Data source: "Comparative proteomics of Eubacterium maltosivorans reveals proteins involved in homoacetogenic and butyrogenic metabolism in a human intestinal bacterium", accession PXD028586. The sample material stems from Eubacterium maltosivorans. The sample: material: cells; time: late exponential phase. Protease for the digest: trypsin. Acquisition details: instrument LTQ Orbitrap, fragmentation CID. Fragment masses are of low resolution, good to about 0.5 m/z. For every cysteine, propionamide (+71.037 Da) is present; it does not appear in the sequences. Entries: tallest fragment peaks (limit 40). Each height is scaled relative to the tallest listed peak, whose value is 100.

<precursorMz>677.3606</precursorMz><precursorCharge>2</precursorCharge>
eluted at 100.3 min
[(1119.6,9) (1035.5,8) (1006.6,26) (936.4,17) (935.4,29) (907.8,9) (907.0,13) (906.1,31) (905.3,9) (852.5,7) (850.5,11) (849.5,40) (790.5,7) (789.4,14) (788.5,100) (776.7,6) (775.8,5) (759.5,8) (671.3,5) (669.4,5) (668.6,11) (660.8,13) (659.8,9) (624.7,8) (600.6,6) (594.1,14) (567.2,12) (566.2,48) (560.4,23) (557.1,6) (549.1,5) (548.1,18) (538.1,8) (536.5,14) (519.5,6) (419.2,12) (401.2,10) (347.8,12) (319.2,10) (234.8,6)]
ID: SFIAFPSTAIN[Deamidated]GK
Match confidence: moderate
Alternative assignments: -
Neutral mass: 1352.707 Da
Fragment annotation:
319.2,y_3
401.2,b_4-H2O
419.2,b_4
560.4,y_11 2+
566.2,b_5
567.2,b_5 isotope
668.6,prec-H2O 2+
788.5,y_8
789.4,y_8 isotope
935.4,y_9
936.4,y_9 isotope
1006.6,y_10
1035.5,b_10
1119.6,y_11